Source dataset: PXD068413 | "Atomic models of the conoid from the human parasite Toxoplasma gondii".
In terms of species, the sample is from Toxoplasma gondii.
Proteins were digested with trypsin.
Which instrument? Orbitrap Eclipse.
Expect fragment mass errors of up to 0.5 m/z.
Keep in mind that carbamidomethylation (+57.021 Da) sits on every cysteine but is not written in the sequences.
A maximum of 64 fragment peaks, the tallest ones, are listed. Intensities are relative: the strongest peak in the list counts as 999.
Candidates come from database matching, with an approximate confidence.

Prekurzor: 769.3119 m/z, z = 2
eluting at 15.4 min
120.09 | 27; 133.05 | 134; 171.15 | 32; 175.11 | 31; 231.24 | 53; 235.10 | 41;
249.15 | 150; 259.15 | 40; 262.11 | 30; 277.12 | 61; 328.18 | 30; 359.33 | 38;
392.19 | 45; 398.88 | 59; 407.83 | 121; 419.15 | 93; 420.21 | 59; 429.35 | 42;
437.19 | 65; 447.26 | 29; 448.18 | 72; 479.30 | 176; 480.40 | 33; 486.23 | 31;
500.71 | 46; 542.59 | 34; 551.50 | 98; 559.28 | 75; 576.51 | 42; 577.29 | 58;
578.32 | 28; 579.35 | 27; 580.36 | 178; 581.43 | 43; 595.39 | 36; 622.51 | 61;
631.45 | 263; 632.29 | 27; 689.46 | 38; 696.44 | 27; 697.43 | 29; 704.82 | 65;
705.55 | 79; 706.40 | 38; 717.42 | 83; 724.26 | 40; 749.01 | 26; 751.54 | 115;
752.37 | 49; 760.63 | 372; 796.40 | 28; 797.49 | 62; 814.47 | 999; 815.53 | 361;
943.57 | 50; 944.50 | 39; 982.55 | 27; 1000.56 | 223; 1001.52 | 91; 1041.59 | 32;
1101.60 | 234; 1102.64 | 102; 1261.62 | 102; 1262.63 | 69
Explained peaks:
* 814.47 = y7
* 760.63 = precursor-H2O(2+)
* 815.53 = y7 M+1
* 631.45 = y11(2+)
* 1101.60 = y10
* 1000.56 = y9
* 580.36 = y5
* 479.30 = y4
* 249.15 = a2
* 407.83 = y7(2+)
* 1102.64 = y10 M+1
* 1261.62 = y11
* 551.50 = y10(2+)
* 419.15 = b3-H2O
* 1001.52 = y9 M+1
* 717.42 = y6
* 1262.63 = y11 M+1
* 437.19 = b3
* 797.49 = y7-NH3
* 277.12 = b2
* 577.29 = b5-H2O
* 943.57 = y8
* 392.19 = y3
* 581.43 = y5 M+1
* 259.15 = b2-H2O
* 724.26 = b6
* 359.33 = y6(2+)
* 595.39 = b5
* 480.40 = y4 M+1
* 1041.59 = b9-H2O
* 175.11 = y1
* 796.40 = y7-H2O
* 982.55 = y9-H2O
* 120.09 = imm. F
Putative peptide: EFCTGEPHTSCGR
Conf.: very strong, 99%
Also possible: -
PTMs: only the fixed ones | Formula: C61H92N20O23S2 | Calculated monoisotopic mass: 1536.6086 Da | Precursor mass error: +0.4 ppm | Protein's organism: Toxoplasma gondii | Order not fixed by the main ion series: E1-F2, C11-G12